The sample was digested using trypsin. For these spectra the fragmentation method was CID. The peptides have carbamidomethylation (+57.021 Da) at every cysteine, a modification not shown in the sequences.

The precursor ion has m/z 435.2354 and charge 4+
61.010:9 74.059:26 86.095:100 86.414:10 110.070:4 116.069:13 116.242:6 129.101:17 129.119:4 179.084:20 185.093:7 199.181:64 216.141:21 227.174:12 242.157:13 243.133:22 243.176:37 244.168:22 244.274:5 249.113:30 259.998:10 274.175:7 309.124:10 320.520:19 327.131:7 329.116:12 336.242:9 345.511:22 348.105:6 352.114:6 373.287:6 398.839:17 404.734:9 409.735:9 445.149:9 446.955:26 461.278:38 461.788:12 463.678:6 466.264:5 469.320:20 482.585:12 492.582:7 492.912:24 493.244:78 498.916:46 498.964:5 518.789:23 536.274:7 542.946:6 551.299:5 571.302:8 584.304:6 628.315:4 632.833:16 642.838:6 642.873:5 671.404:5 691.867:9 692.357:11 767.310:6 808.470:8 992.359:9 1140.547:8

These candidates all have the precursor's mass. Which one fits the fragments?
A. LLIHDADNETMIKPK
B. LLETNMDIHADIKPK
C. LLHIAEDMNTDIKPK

Candidate B.

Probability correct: 99%
Interpreted peaks: y1^2+ = 74.059; y2 = 244.168; y4^2+ = 243.176; y6 = 671.404; y7 = 808.470; y7^2+ = 404.734; y8^2+ = 461.278; y9^2+ = 518.789; y10^2+ = 584.304; y12^2+ = 691.867; b2 = 227.174; b5 = 571.302; b13^3+ = 498.916; y1-H2O = 129.101; y11-NH3^2+ = 632.833; a2 = 199.181; int(LE) = 243.133; imm(L/I) = 86.095; imm(H) = 110.070